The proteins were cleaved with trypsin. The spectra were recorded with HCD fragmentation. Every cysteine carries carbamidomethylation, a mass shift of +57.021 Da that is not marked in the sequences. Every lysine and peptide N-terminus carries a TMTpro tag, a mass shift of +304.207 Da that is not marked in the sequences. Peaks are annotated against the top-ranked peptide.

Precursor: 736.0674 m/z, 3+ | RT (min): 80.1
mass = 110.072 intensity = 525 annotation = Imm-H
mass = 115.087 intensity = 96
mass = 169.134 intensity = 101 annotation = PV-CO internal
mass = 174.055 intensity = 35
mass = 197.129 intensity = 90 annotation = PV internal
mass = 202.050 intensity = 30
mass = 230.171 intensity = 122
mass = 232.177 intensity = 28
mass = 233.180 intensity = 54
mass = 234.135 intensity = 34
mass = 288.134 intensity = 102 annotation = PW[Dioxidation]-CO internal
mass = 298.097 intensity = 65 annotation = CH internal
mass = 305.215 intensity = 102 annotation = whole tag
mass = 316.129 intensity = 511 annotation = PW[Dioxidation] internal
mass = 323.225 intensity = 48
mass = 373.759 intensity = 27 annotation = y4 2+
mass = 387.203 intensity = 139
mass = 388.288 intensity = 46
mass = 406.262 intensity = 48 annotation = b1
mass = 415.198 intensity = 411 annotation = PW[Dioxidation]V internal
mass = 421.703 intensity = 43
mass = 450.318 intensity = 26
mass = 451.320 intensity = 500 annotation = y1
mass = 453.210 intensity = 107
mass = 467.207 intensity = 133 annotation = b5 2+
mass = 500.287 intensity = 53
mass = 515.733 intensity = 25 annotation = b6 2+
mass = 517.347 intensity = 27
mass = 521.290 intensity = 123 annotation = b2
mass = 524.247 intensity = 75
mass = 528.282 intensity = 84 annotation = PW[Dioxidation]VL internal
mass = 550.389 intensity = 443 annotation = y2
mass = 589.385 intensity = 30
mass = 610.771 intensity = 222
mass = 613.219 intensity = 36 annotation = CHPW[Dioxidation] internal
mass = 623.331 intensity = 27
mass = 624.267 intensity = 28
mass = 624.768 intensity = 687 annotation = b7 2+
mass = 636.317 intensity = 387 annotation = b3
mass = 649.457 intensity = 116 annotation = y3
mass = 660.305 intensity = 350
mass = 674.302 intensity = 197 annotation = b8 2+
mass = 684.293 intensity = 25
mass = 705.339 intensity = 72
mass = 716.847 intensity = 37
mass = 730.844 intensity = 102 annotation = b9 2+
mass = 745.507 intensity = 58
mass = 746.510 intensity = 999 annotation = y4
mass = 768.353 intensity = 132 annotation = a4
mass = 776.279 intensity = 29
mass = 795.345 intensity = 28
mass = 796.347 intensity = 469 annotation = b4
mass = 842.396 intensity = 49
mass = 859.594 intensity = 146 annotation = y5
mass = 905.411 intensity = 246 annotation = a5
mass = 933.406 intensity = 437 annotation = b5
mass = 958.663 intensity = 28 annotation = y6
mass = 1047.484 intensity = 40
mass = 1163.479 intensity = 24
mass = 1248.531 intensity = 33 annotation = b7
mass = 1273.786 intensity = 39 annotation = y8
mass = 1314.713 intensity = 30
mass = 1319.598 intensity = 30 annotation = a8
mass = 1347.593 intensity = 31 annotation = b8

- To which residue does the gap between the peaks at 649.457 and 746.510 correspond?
  The distance between the peaks is 97.053, which fits the residue mass of proline (P), 97.053.

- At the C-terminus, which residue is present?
  Lysine, symbol K.

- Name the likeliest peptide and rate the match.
  TDDCHPW[Dioxidation]VLPVVK
Estimated confidence: strong, 90%
Next best: none found

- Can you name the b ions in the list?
  b1, b2, b3, b4, b5, b6, b7, b8 and b9.